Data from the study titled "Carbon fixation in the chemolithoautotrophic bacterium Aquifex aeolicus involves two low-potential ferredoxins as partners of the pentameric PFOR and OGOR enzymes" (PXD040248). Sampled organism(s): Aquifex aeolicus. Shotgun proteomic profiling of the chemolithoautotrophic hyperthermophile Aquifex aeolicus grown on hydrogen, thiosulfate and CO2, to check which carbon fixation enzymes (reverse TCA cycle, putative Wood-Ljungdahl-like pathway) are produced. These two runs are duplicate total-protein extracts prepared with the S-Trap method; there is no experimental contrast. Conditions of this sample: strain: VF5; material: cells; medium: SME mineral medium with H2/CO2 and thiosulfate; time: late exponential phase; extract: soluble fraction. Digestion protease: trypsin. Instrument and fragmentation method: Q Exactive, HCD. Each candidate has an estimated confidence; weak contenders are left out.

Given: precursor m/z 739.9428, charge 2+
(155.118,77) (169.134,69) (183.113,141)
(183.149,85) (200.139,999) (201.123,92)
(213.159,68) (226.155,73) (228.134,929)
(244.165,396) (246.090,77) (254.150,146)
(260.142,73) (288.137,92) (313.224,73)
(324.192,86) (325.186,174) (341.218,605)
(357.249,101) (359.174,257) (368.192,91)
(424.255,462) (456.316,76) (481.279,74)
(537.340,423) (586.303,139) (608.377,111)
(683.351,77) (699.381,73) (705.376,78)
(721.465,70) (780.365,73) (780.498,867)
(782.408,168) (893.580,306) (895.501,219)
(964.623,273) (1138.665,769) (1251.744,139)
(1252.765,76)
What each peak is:
244.165 y_2
357.249 y_3
456.316 y_4
780.498 y_7
893.580 y_8
964.623 y_9
1138.665 y_10
1251.744 y_11
228.134 b_2
341.218 b_3
586.303 b_5
699.381 b_6
895.501 b_8
226.155 y_2-H2O
324.192 b_3-NH3
200.139 a_2
313.224 a_3
213.159 int. VI
246.090 int. C[Propionamide]A
260.142 int. IC[Propionamide]-CO
288.137 int. IC[Propionamide]
325.186 int. PVQ
359.174 int. IC[Propionamide]A
424.255 int. PVQV
537.340 int. PVQVI
Proposed sequence: NLIC[Propionamide]ALPVQVIPK
Confidence in the match: 0.90
Not ruled out: nothing close
Monoisotopic mass: 1477.8691 Da
Matched intensity: 84%
Cleavages seen: 9 of 12
From protein: Glycerol-3-phosphate dehydrogenase [NAD(P)+] (gpsA, O67555)
Position in protein: 70-82
Taxon: Aquifex aeolicus
Neutral mass: 1477.871 Da
Order not shown by the fragments: N1-L2, P7-V8, P12-K13